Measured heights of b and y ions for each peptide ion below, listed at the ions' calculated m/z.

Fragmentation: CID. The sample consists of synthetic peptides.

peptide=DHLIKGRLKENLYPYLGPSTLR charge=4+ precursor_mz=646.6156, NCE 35
  [253.093, 5] [b2]
  [287.171, 18] [y5²⁺]
  [288.203, 2] [y2]
  [315.682, 10] [y6²⁺]
  [366.177, 4] [b3]
  [372.224, 6] [y7²⁺]
  [389.251, 3] [y3]
  [467.285, 1] [b8²⁺]
  [476.283, 10] [y4]
  [479.261, 1] [b4]
  [502.282, 32] [y9²⁺]
  [527.635, 71] [b13³⁺]
  [550.966, 6] [y14³⁺]
  [559.986, 12] [b14³⁺]
  [573.336, 51] [y5]
  [583.814, 4] [y10²⁺]
  [588.661, 4] [y15³⁺]
  [607.356, 1] [b5]
  [614.340, 65] [b15³⁺]
  [630.357, 77] [y6]
  [652.875, 2] [b11²⁺]
  [659.702, 1] [y17³⁺]
  [671.042, 100] [b17³⁺]
  [703.393, 3] [b18³⁺]
  [709.417, 6] [b12²⁺]
  [732.404, 3] [b19³⁺]
  [740.095, 2] [y19³⁺]
  [743.441, 27] [y7]
  [761.899, 1] [y13²⁺]
  [766.086, 4] [b20³⁺]
  [777.790, 3] [y20³⁺]
  [790.949, 69] [b13²⁺]
  [803.781, 2] [b21³⁺]
  [823.476, 2] [y21³⁺]
  [825.946, 4] [y14²⁺]
  [839.475, 5] [b14²⁺]
  [906.504, 6] [y8]
  [921.007, 33] [b15²⁺]
  [977.549, 37] [b16²⁺]
  [1003.557, 19] [y9]
  [1006.060, 28] [b17²⁺]

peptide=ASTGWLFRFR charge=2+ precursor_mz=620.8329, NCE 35
  [175.119, 8] [y1]
  [317.146, 11] [b4]
  [322.187, 62] [y2]
  [369.724, 16] [y5²⁺]
  [460.243, 5] [b8²⁺]
  [462.764, 32] [y6²⁺]
  [478.288, 19] [y3]
  [491.275, 46] [y7²⁺]
  [503.225, 35] [b5]
  [533.777, 43] [b9²⁺]
  [541.798, 59] [y8²⁺]
  [585.314, 57] [y9²⁺]
  [625.357, 14] [y4]
  [738.441, 51] [y5]
  [763.377, 5] [b7]
  [919.478, 76] [b8]
  [924.520, 11] [y6]
  [981.542, 14] [y7]
  [1066.547, 100] [b9]
  [1082.589, 3] [y8]

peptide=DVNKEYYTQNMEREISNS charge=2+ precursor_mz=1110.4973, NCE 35
  [329.146, 3] [b3]
  [420.209, 1] [y4]
  [457.241, 8] [b4]
  [549.251, 1] [y5]
  [586.283, 22] [b5]
  [604.272, 2] [y10²⁺]
  [654.796, 3] [y11²⁺]
  [705.353, 33] [y6]
  [736.328, 3] [y12²⁺]
  [749.346, 19] [b6]
  [817.859, 3] [y13²⁺]
  [834.395, 20] [y7]
  [836.375, 18] [b13²⁺]
  [882.381, 5] [y14²⁺]
  [900.896, 57] [b14²⁺]
  [912.410, 23] [b7]
  [946.428, 29] [y15²⁺]
  [957.439, 100] [b15²⁺]
  [965.436, 22] [y8]
  [1000.955, 28] [b16²⁺]
  [1003.450, 36] [y16²⁺]
  [1013.457, 13] [b8]
  [1052.984, 56] [y17²⁺]
  [1057.976, 68] [b17²⁺]
  [1079.479, 60] [y9]
  [1141.516, 8] [b9]
  [1207.537, 25] [y10]
  [1255.559, 7] [b10]
  [1308.585, 75] [y11]
  [1386.599, 8] [b11]
  [1471.648, 69] [y12]
  [1515.642, 12] [b12]
  [1634.712, 70] [y13]
  [1671.743, 8] [b13]
  [1763.754, 37] [y14]
  [1800.786, 5] [b14]
  [1891.849, 2] [y15]
  [1913.870, 4] [b15]

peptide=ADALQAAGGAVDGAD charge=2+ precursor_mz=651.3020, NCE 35
  [258.108, 7] [b3]
  [262.103, 7] [y3]
  [371.193, 20] [b4]
  [377.130, 27] [y4]
  [476.199, 23] [y5]
  [499.251, 43] [b5]
  [547.236, 10] [y6]
  [570.288, 100] [b6]
  [604.257, 17] [y7]
  [641.325, 100] [b7]
  [661.279, 83] [y8]
  [698.347, 20] [b8]
  [732.316, 53] [y9]
  [755.368, 10] [b9]
  [803.353, 67] [y10]
  [826.405, 27] [b10]
  [925.474, 63] [b11]
  [931.412, 33] [y11]
  [1040.501, 27] [b12]
  [1044.496, 3] [y12]
  [1097.522, 10] [b13]
  [1168.559, 3] [b14]